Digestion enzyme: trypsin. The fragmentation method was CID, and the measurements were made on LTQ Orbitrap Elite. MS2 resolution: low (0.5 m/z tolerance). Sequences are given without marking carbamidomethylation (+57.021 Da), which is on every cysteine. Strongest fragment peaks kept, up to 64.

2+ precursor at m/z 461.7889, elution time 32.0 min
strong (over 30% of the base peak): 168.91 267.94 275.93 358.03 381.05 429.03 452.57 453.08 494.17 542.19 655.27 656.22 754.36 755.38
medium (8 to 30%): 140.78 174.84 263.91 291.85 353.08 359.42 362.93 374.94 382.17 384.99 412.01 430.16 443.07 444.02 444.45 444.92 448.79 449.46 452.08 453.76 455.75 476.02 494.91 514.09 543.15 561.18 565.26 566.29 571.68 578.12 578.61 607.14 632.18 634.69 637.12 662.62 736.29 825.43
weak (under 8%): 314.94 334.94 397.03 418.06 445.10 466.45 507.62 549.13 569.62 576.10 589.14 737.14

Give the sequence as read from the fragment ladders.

The precursor is at m/z 461.7889, its charge is 2+, and its neutral mass is 921.563 Da.

Beginning at water plus a proton (19.018), read the y ions from the C-terminus:
y 358.03: +339.01 = an unresolved gap
y 429.03: +71.00 = A
y 542.19: +113.16 = L/I
y 655.27: +113.08 = L/I
y 754.36: +99.09 = V
y 825.43: +71.07 = A
How far from the last y ion to MH+? 97.14 = P

Stepping through the b ions from the N-terminus, beginning from a proton (1.007):
b2 168.91: +167.90 = possibly A + P (order not shown)
b3 267.94: +99.03 = V
b4 381.05: +113.11 = L/I
b5 494.17: +113.12 = L/I
b6 565.26: +71.09 = A
How far from the last b ion to MH+ minus water? 339.30 = an unresolved gap

The steps fix PAVLLA[gap 339.01], where a mass stands for residues that they leave open. L is written for L/I.

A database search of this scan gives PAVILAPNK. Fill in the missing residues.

339.01 Da is PNK, whose residues add up to 339.191.
Its calculated mass is 921.565 Da, and the precursor gives 921.563.

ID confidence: 0.99
Identified fragments:
754.36 → y7
655.27 → y6
429.03 → y4
542.19 → y5
267.94 → b3
168.91 → b2
381.05 → b4
358.03 → y3
494.17 → b5
656.22 → y6 isotope
452.57 → p-H2O^2
755.38 → y7 isotope
565.26 → b6
825.43 → y8
353.08 → a4
543.15 → y5 isotope
382.17 → b4 isotope
566.29 → b6 isotope
430.16 → y4 isotope